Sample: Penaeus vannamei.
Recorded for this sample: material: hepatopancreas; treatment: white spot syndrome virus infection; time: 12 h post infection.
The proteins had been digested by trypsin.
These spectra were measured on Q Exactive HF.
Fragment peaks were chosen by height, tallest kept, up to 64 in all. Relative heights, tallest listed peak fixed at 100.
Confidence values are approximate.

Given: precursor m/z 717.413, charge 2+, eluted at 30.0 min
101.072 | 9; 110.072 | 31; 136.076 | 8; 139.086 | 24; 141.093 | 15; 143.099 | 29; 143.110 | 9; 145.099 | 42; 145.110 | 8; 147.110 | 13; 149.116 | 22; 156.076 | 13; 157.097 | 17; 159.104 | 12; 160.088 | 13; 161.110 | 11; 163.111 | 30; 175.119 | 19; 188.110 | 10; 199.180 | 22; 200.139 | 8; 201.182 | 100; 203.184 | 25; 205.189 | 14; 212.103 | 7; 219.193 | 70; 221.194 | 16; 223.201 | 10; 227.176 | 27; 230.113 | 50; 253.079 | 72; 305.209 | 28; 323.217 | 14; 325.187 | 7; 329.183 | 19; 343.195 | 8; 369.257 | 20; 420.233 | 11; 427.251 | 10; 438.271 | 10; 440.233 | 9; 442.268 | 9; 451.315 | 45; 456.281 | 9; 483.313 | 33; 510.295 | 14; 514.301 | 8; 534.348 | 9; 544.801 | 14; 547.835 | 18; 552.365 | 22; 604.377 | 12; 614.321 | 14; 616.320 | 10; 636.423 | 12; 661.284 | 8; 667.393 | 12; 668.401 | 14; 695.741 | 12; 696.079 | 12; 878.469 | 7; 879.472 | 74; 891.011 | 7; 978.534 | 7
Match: LLTQVPDDTK[iTRAQ8plex]
Confidence: high, 99%
Other possibilities: nothing close
Mods: an iTRAQ 8-plex tag on K10 | Taxon: Penaeus vannamei | Measured neutral mass: 1432.811 Da | Order not shown by the fragments: T3-Q4, P6-D7
Ion assignments:
mz,ion
879.472,y5
451.315,y1
227.176,b2
199.180,a2
552.365,y2
329.183,internal TQV
544.801,y7-H2O²⁺
667.393,y3
438.271,b4-H2O
440.233,y5²⁺
442.268,internal LTQV
101.072,immonium Q
456.281,b4
534.348,y2-H2O
343.195,internal LTQ
978.534,y6
325.187,internal QVP